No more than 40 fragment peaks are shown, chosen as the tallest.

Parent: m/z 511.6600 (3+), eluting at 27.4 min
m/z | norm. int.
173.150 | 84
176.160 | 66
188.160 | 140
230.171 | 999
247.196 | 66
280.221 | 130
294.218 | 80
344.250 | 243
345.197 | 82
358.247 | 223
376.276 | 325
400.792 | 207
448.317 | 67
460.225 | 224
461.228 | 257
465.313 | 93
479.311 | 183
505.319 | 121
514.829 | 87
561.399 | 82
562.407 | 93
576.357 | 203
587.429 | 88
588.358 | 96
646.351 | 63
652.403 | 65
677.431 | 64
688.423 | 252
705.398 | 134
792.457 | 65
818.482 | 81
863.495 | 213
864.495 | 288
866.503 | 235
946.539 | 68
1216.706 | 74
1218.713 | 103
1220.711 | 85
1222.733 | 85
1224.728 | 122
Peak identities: 376.276 is y1; 505.319 is y2; 576.357 is y3; 705.398 is y4; 818.482 is y5; 946.539 is y6; 587.429 is b1; 294.218 is b1²⁺; 358.247 is b2²⁺; 479.311 is b4²⁺; 514.829 is b5²⁺; 230.171 is whole tag
Proposed sequence: (tmt)-K(tmt)QLEAEK(tmt)
Confidence: 0.99
Mods: a TMT 6/10/11-plex tag on the N-terminus, a TMT 6/10/11-plex tag on K1 and a TMT 6/10/11-plex tag on K7
Theoretical neutral mass: 1531.9542 Da
Matched intensity: 42%
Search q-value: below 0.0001
Precursor neutral mass: 1531.958 Da
Stretches of unproven order: none

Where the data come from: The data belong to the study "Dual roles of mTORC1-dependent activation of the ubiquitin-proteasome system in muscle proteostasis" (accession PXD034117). Organism of origin: Mus musculus. Sample details: material: skeletal muscle. The protease used was trypsin. Measured on Q Exactive HF.